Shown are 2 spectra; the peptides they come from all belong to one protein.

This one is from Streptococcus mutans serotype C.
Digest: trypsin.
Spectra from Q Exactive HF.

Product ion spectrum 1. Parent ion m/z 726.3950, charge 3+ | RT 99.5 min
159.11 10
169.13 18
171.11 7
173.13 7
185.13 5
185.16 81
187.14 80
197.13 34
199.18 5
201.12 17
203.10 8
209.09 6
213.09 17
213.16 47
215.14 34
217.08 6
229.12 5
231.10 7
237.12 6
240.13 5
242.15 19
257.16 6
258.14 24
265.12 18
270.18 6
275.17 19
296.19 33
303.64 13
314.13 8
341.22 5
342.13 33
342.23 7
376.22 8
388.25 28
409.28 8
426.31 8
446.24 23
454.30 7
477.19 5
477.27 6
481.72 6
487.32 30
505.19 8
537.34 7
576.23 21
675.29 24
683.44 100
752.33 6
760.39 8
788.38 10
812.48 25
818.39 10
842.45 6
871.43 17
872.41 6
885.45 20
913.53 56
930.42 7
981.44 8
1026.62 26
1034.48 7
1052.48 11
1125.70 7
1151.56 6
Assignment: IVYTPN[+0.9840]EYAVLTEPVVLQK, 0.95
Peak identities:
  169.13 int(PV-CO)
  171.11 int(AV)
  185.16 a2+
  187.14 int(LT-CO)
  197.13 int(PV)
  203.10 int(TE-CO)
  213.09 int(PN[+0.9840])
  213.16 b2+
  215.14 int(LT)
  231.10 int(TE)
  237.12 int(YT-CO)
  242.15 int(LQ)
  257.16 y2-H2O+
  258.14 y2-NH3+
  265.12 int(YT)
  275.17 y2+
  296.19 int(PVV)
  314.13 int(TPN[+0.9840])
  341.22 int(VLQ)
  342.13 int(PN[+0.9840]E)
  342.23 y6++
  376.22 b3+
  388.25 y3+
  409.28 int(PVVL)
  477.19 int(YTPN[+0.9840])
  477.27 b4+
  487.32 y4+
  505.19 int(PN[+0.9840]EY)
  537.34 int(PVVLQ)
  576.23 int(PN[+0.9840]EYA)
  675.29 int(PN[+0.9840]EYAV)
  683.44 y6+
  812.48 y7+
  818.39 b7+
  842.45 y15-NH3++
  913.53 y8+
  1026.62 y9+
  1034.48 b9-H2O+
  1151.56 b10+

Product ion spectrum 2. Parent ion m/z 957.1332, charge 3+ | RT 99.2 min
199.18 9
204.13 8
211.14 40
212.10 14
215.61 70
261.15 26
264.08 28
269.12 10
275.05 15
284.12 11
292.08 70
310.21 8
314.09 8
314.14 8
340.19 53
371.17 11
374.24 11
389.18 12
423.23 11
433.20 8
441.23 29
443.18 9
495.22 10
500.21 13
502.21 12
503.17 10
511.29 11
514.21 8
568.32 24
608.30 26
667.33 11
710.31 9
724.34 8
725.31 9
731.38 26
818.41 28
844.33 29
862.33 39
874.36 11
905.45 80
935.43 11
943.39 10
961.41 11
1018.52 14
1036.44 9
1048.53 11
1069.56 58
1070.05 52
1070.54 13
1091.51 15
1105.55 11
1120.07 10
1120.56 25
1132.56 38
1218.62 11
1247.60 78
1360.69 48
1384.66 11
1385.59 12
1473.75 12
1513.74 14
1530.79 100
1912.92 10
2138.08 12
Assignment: MC[+57.0215]PIETPEGPNIGLIN[+0.9840]NLSSYGHLNK, 0.90; alternatively MC[+57.0215]PIETPEGPNIGLINN[+0.9840]LSSYGHLNK, 0.10
The fragments leave the site open.
Peak identities for the first candidate:
  211.14 int(PI)
  212.10 int(PN)
  261.15 y2+
  264.08 a2+
  269.12 int(GPN)
  284.12 int(PEG)
  292.08 b2+
  340.19 int(PIE)
  371.17 int(C[+57.0215]PI)
  374.24 y3+
  441.23 int(PIET)
  495.22 int(PEGPN)
  502.21 b4+
  511.29 y4+
  568.32 y5+
  608.30 int(PEGPNI)
  667.33 int(PIETPE)
  731.38 y6+
  818.41 y7+
  905.45 y8+
  1018.52 y9+
  1069.56 y20++
  1120.07 y21++
  1120.56 y21++ isotope
  1132.56 y10+
  1247.60 y11+
  1360.69 y12+
  1473.75 y13+
  1513.74 y14-NH3+
  1530.79 y14+
  2138.08 y20+

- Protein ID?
  DNA-directed RNA polymerase subunit beta (rpoB, Q8DS46).

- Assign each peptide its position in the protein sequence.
  IVYTPNEYAVLTEPVVLQK (334-352), MCPIETPEGPNIGLINNLSSYGHLNK (518-543).

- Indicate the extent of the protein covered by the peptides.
  The coverage comes to 45 of 1187 residues, or 4%.